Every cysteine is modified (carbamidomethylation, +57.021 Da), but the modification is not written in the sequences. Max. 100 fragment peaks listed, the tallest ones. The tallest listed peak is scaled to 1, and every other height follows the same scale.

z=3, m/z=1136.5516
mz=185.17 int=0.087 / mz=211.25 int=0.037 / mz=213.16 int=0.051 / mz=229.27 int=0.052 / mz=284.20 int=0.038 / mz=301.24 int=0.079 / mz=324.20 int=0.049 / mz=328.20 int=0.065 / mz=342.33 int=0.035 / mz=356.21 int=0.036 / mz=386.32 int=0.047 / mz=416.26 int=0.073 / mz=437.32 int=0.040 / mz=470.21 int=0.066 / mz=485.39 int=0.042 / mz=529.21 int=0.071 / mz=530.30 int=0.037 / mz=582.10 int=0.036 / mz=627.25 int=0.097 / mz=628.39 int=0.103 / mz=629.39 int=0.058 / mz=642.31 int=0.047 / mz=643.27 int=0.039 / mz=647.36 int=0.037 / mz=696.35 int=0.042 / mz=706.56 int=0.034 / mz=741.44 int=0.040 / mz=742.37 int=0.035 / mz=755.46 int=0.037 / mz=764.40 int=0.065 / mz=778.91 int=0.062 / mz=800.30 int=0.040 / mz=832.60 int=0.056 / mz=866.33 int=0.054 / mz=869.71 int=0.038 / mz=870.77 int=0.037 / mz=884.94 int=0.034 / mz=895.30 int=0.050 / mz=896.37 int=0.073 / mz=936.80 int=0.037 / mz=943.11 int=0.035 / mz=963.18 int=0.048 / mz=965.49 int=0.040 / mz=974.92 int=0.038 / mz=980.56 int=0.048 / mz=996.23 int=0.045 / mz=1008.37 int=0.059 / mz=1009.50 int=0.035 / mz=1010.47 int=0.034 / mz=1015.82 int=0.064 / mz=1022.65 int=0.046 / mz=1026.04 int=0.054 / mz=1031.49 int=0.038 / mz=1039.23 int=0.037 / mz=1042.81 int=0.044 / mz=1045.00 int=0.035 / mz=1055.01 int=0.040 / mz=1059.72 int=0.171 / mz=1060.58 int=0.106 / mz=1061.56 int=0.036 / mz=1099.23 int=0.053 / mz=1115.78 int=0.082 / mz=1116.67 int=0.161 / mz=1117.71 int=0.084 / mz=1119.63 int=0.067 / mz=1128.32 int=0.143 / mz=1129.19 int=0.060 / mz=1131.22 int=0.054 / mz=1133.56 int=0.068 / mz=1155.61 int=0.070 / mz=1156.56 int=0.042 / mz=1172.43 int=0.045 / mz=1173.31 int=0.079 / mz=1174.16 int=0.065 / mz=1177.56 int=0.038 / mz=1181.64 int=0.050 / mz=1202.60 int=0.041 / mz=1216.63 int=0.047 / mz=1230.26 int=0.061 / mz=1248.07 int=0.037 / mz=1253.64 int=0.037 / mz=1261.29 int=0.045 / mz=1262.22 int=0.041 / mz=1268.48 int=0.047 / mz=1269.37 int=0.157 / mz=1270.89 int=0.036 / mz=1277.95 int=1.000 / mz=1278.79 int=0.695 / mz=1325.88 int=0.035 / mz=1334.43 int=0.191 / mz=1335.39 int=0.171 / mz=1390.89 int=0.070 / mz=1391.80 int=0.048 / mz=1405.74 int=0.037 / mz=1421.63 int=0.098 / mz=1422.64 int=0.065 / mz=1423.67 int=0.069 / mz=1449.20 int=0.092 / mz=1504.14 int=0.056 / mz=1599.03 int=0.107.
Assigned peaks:
* 1277.95 = y21²⁺
* 1334.43 = y22²⁺
* 1059.72 = y17²⁺
* 628.39 = b6
* 1421.63 = y10
* 627.25 = y4
* 1449.20 = b14
* 185.17 = a2
* 1115.78 = y18²⁺
* 1390.89 = y23²⁺
* 1155.61 = y8
* 328.20 = b3
* 764.40 = y5
* 1422.64 = y10 isotope
* 213.16 = b2
* 895.30 = y6
* 980.56 = y15²⁺
* 1156.56 = y8 isotope
* 741.44 = b7
Shortlist:
  VIDGQDLLPLLLGTAQHSDHEFLMHYCER, probability 99%
Modifications: only the fixed ones | Chemical formula: C150H231N41O46S2 | Theoretical neutral mass: 3406.6438 Da | Mass error: -3.2 ppm | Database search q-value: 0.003 | From protein: Arylsulfatase L (ARSL, P51690) | Protein positions: 431-459 | Precursor neutral mass: 3406.633 Da | Residues the ladder does not order: V1-I2, G4-D6, P9-L11, G13-T14, A15-D19, H20-E21, F22-L23, Y26-R29

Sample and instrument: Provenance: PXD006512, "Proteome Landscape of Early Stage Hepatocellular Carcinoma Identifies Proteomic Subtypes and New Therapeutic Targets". Sample: Homo sapiens. Proteins were proteolysed with trypsin. Instrument: Orbitrap Fusion (fragmentation by HCD). Fragment tolerance: 0.5 m/z.